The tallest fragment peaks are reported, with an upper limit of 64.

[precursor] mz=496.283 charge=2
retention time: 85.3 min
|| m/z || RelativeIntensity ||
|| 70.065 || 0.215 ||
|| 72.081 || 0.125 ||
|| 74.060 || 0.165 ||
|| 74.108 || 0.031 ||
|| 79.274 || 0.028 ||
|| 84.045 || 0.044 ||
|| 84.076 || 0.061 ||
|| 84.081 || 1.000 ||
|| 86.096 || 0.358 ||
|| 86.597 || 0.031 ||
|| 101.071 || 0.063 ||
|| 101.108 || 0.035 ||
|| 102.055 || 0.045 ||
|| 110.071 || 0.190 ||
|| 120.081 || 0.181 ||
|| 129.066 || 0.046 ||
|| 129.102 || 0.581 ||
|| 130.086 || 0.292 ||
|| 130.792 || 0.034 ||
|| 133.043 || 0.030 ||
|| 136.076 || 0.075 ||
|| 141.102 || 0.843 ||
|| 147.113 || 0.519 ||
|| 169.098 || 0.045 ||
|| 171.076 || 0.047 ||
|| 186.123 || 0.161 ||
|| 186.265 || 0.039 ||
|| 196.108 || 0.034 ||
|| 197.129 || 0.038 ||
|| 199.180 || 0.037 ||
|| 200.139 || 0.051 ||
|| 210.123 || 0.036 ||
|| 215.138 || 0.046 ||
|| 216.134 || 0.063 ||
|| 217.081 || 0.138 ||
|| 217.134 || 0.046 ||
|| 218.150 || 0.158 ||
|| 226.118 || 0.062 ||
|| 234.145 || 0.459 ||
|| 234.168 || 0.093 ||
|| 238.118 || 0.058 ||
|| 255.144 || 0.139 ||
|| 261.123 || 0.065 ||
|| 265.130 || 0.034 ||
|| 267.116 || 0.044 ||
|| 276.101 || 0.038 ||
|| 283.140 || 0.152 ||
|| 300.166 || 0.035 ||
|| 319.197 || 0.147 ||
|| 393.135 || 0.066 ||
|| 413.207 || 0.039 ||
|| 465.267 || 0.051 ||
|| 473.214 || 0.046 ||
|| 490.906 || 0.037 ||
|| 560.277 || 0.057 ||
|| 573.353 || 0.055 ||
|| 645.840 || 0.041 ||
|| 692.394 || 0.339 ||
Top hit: (cam)-KNPYITAK (0.65); K(cam)NPYITAK (0.25)
Precursor neutral mass: 990.551 Da
Assignments for the leading candidate: 84.081 = imm(K-NH3); 129.102 = y1-H2O; 147.113 = y1; 86.096 = imm(L/I); 692.394 = y6; 130.086 = y1-NH3; 70.065 = imm(P); 74.060 = imm(T); 186.123 = b1; 218.150 = y2; 283.140 = b2-NH3; 319.197 = y3; 136.076 = imm(Y); 560.277 = b4; 200.139 = y2-H2O; 101.108 = imm(K); 300.166 = b2

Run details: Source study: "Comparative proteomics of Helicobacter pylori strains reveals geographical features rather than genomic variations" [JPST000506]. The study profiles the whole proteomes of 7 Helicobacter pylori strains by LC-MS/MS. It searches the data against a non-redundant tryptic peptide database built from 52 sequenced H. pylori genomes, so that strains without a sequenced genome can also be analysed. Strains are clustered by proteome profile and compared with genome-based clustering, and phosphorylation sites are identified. Experimental condition: organism: Helicobacter pylori. The peptides come from proteins digested with trypsin.